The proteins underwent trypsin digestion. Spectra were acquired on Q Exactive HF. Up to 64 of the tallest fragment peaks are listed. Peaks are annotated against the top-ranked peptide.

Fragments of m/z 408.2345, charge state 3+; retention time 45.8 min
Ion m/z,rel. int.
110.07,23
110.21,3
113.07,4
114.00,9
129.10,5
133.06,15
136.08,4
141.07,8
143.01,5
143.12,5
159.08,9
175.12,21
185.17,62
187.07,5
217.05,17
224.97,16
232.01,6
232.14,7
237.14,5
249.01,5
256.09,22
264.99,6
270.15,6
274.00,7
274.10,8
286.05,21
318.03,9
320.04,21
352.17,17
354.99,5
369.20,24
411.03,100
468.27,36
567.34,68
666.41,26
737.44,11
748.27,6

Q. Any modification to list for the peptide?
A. No, none to report.

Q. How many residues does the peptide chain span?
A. A total of 12 residues.

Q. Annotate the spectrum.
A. y1 +R (175.12), y2 +G (232.14), y3 +H (369.20), y4 +V (468.27), y5 +V (567.34), y6 +V (666.41), y7 +A (737.44), y3-NH3 (352.17), a2 (185.17), int. GT-H2O (141.07), int. GT (159.08), int. DA (187.07), int. VH (237.14), int. GTD-H2O (256.09), int. GTD (274.10), H immonium (110.07)

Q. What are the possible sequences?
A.
- LVGTDAVVVHGR - firm, 99%

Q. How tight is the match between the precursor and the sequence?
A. The calculated value is m/z 408.2349, and the resulting error is -1.1 ppm.